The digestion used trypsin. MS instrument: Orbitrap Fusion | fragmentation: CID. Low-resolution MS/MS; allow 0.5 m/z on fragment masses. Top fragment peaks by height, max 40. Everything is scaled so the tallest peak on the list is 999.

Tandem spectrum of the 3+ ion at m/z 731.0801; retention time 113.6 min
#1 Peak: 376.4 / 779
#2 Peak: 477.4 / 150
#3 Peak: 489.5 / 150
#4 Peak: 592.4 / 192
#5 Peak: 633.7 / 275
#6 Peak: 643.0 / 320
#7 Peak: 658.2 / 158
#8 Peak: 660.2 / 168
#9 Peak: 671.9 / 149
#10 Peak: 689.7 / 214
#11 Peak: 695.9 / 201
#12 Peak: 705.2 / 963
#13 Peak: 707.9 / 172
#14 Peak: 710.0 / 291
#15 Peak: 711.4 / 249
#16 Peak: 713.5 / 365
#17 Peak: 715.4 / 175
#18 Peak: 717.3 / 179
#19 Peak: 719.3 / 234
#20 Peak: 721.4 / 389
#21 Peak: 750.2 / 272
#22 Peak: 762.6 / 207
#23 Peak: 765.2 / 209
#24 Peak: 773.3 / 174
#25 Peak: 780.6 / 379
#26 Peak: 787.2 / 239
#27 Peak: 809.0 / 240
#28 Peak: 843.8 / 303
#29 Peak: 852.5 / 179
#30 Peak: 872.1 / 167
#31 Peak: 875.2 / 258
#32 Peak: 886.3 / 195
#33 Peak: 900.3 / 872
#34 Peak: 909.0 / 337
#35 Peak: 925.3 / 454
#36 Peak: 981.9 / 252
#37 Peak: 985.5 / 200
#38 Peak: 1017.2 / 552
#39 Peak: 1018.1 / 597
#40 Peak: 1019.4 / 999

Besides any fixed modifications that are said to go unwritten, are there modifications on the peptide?
Yes - a TMT 6/10/11-plex tag on the N-terminus and a TMT 6/10/11-plex tag on K16.

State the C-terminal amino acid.
Lysine, K.

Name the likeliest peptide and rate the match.
[TMT6plex]-LSAFRPWSPAVSASEK[TMT6plex]
Probability correct: 98%

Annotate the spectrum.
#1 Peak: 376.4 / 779 y1
#2 Peak: 477.4 / 150 ?
#3 Peak: 489.5 / 150 ?
#4 Peak: 592.4 / 192 y3
#5 Peak: 633.7 / 275 ?
#6 Peak: 643.0 / 320 ?
#7 Peak: 658.2 / 158 ?
#8 Peak: 660.2 / 168 ?
#9 Peak: 671.9 / 149 b10^2
#10 Peak: 689.7 / 214 ?
#11 Peak: 695.9 / 201 ?
#12 Peak: 705.2 / 963 ?
#13 Peak: 707.9 / 172 ?
#14 Peak: 710.0 / 291 ?
#15 Peak: 711.4 / 249 ?
#16 Peak: 713.5 / 365 ?
#17 Peak: 715.4 / 175 ?
#18 Peak: 717.3 / 179 ?
#19 Peak: 719.3 / 234 ?
#20 Peak: 721.4 / 389 b11^2
#21 Peak: 750.2 / 272 y5
#22 Peak: 762.6 / 207 ?
#23 Peak: 765.2 / 209 b12^2
#24 Peak: 773.3 / 174 ?
#25 Peak: 780.6 / 379 ?
#26 Peak: 787.2 / 239 b5-NH3
#27 Peak: 809.0 / 240 ?
#28 Peak: 843.8 / 303 b14^2
#29 Peak: 852.5 / 179 ?
#30 Peak: 872.1 / 167 ?
#31 Peak: 875.2 / 258 ?
#32 Peak: 886.3 / 195 ?
#33 Peak: 900.3 / 872 ?
#34 Peak: 909.0 / 337 ?
#35 Peak: 925.3 / 454 y15^2
#36 Peak: 981.9 / 252 ?
#37 Peak: 985.5 / 200 ?
#38 Peak: 1017.2 / 552 ?
#39 Peak: 1018.1 / 597 ?
#40 Peak: 1019.4 / 999 ?

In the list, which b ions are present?
b10, b11, b12 and b14.

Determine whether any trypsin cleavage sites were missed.
The peptide contains none.